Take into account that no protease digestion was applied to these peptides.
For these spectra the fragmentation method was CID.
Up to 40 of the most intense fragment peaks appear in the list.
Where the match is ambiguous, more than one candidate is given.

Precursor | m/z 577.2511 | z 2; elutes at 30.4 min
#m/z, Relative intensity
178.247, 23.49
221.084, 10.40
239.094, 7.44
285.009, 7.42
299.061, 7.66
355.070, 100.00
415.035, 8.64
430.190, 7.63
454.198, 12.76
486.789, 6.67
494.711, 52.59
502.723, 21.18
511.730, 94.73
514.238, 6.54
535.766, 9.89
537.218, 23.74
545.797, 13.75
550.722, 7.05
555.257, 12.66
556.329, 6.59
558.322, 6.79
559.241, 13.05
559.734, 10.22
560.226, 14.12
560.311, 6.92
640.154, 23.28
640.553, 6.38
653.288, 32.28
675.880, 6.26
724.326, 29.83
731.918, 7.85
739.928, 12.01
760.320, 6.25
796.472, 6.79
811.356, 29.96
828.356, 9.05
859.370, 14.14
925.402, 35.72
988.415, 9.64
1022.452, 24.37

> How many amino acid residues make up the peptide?
The peptide is 10 residues long.

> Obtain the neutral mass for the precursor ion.
Using (m/z − 1.00728) × 2, the mass is 1152.488 Da.

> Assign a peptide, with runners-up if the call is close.
MPNSASRDEF (99%)

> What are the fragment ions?
* 430.190 = b8++
* 454.198 = y8-H2O++
* 494.711 = b9++
* 502.723 = y9-H2O++
* 511.730 = y9++
* 653.288 = y5
* 724.326 = y6
* 811.356 = y7
* 859.370 = b8
* 925.402 = y8
* 988.415 = b9
* 1022.452 = y9

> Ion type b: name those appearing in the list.
b8 and b9.

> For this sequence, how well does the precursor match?
A theoretical m/z of 577.2508 puts the error at +0.6 ppm.

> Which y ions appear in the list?
y5, y6, y7, y8 and y9.